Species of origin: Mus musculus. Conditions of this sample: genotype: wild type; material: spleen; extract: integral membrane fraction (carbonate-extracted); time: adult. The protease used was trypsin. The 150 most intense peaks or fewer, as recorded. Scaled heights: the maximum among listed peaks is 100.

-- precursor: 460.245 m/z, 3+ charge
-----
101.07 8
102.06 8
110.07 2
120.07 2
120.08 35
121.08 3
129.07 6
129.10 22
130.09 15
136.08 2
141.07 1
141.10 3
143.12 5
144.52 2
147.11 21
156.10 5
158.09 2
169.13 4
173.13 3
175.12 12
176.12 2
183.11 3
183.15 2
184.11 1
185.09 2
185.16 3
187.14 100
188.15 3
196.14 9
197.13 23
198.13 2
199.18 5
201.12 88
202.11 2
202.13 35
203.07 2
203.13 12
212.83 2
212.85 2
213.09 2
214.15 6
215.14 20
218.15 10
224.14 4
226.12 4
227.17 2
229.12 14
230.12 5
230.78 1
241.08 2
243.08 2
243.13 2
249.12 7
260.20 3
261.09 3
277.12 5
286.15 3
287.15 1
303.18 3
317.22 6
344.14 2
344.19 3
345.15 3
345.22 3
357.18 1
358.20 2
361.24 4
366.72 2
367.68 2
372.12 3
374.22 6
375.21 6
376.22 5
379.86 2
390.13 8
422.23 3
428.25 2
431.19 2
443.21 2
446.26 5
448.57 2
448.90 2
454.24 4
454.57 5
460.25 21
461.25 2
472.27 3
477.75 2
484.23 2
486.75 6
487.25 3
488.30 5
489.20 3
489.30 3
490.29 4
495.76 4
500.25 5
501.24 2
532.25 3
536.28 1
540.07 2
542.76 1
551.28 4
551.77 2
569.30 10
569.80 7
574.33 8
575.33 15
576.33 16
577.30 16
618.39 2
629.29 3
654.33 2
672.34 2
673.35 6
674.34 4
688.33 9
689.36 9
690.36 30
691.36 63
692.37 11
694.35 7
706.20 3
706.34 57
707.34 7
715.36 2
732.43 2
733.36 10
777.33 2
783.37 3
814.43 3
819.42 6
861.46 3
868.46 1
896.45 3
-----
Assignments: 101.07 [a1], 102.06 [immonium E], 120.08 [immonium F], 121.08 [immonium F iso1], 129.10 [y1-H2O], 130.09 [y1-NH3], 147.11 [y1], 214.15 [a2], 224.14 [b2-H2O], 260.20 [y2], 358.20 [y6-NH3++], 361.24 [y3], 366.72 [y6++], 379.86 [y9+++], 422.23 [y7-H2O++], 454.24 [p-H2O+++], 454.57 [p-NH3+++], 460.25 [p+++], 472.27 [y4-H2O], 486.75 [y8-H2O++], 487.25 [y8-NH3++], 490.29 [y4], 495.76 [y8++], 500.25 [b4-H2O], 501.24 [b4-NH3], 569.30 [y9++], 569.80 [y9++ iso1], 618.39 [y5], 629.29 [b5-H2O], 732.43 [y6], 861.46 [y7]
Sequence: QIFEENKETLK
Confidence: confident, 99%
PTMs: none
Theoretical neutral mass: 1377.7140 Da
Matched intensity: 21%
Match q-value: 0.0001
Protein: Transmembrane protein 208 (Tmem208, Q9CR96)
Location: 14-24
Protein's organism: Mus musculus
Precursor neutral mass: 1377.713 Da
Order not fixed by the main ion series: Q1-I2